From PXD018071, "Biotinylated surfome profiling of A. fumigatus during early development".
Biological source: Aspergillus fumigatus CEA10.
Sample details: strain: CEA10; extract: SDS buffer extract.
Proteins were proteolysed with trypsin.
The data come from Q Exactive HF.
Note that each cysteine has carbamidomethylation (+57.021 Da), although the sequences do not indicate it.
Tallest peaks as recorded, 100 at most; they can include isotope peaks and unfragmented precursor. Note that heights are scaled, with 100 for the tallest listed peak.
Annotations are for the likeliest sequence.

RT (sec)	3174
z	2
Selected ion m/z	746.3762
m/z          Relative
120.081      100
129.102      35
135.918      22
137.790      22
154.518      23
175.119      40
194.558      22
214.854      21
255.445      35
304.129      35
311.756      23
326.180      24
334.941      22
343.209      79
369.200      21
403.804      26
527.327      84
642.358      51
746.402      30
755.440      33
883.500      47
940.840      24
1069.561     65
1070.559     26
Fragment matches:
- y1, 175.119
- y3, 343.209
- y5, 527.327
- y6, 642.358
- y7, 755.440
- y8, 883.500
- y10, 1069.561
- y3-NH3, 326.180
- b3-H2O, 304.129
- immonium F, 120.081
- y10 iso1, 1070.559
Possible sequences: {"SSFTGEQLDALPAR": "99%"}
PTMs: none | Molecular formula: C64H102N18O23 | Calculated monoisotopic mass: 1490.7365 Da | Mass error: +0.9 ppm | Explained intensity: 64% | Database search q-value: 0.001 | Species: Aspergillus fumigatus | Measured neutral mass: 1490.738 Da | Order not fixed by the main ion series: S1-T4, G5-E6, A10-L11, P12-A13